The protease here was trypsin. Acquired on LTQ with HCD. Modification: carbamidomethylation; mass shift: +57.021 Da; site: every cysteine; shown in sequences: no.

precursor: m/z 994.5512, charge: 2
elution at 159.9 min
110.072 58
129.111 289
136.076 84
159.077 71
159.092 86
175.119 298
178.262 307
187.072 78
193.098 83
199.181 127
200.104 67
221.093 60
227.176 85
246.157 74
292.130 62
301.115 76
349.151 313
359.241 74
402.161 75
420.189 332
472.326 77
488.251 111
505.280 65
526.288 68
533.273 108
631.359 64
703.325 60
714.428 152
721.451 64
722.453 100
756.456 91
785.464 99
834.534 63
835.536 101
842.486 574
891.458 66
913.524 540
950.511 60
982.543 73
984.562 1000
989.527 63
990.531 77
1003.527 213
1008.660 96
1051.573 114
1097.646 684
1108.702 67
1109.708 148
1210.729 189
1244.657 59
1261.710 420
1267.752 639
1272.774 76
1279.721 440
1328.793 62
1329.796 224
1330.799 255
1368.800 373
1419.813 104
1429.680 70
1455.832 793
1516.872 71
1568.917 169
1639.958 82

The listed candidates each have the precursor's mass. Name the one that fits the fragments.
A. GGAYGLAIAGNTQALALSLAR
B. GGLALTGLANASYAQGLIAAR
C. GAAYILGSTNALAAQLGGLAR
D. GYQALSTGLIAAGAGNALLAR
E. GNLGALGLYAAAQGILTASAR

GYQALSTGLIAAGAGNALLAR, listed as D. Counting the matched b and y ions gives 5 for A, 2 for B, 6 for C, 21 for D and 3 for E.

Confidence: 99%
Matched peaks:
- y1, 175.12
- y2, 246.16
- y3, 359.24
- y4, 472.33
- y7, 714.43
- y8, 785.46
- y9, 842.49
- y10, 913.52
- y11, 984.56
- y12, 1097.65
- y13, 1210.73
- y14, 1267.75
- y15, 1368.80
- y16, 1455.83
- y17, 1568.92
- y18, 1639.96
- b2, 221.09
- b3, 349.15
- b4, 420.19
- b5, 533.27
- b9, 891.46
- a2, 193.10
- a5, 505.28
- int(TG), 159.08
- int(LI-CO), 199.18
- int(QA), 200.10
- int(LI), 227.18
- int(YQ), 292.13
- immonium Y, 136.08